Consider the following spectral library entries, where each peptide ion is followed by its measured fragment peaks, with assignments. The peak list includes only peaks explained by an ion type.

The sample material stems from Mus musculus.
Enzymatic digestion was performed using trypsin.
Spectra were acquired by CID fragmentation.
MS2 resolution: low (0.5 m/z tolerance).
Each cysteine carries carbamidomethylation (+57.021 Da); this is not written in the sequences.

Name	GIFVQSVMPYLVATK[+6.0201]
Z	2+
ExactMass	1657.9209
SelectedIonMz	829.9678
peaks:
389.1,6.0 a4
407.2,6.9 y4-NH3
417.3,13.2 b4
537.1,10.0 y5
662.4,10.3 y12-H2O^2
713.3,13.2 b7-H2O
731.4,31.5 b7
797.4,27.8 y7
801.4,6.5 y14^2
862.5,10.8 b8
928.6,100.0 y8
929.6,25.8 y8 M+1
1027.6,9.4 y9
1114.5,39.0 y10
1115.4,10.9 y10 M+1
1242.7,18.6 y11
1243.6,8.6 y11 M+1
1334.7,5.2 b12
1341.8,4.9 y12
1405.8,7.4 b13
END
Probability correct: 0.99

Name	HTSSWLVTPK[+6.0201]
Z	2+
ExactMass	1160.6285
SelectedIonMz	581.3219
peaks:
239.2,6.6 b2
250.2,10.6 y2
351.3,7.1 y3
546.4,3.3 y5-NH3
563.3,15.3 y5
572.5,100.0 p-H2O^2
811.4,3.1 b7
894.4,5.5 b8-H2O
895.5,4.0 b8-H2O M+1
912.4,5.3 b8
923.6,18.5 y8
924.4,6.5 y8 M+1
1024.5,7.9 y9
1025.6,5.1 y9 M+1
END
Probability correct: 0.99

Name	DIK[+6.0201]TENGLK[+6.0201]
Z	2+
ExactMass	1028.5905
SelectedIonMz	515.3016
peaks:
201.2,13.8 a2
248.2,6.5 y2-H2O
363.2,4.7 b3
401.3,50.3 y7^2
437.2,8.7 y4
457.9,100.0 y8^2
506.3,29.4 p-H2O^2
566.2,8.8 y5
649.3,6.6 y6-H2O
667.3,70.9 y6
668.3,22.1 y6 M+1
801.4,30.9 y7
802.4,9.0 y7 M+1
877.5,5.2 b8
END
Probability correct: 0.99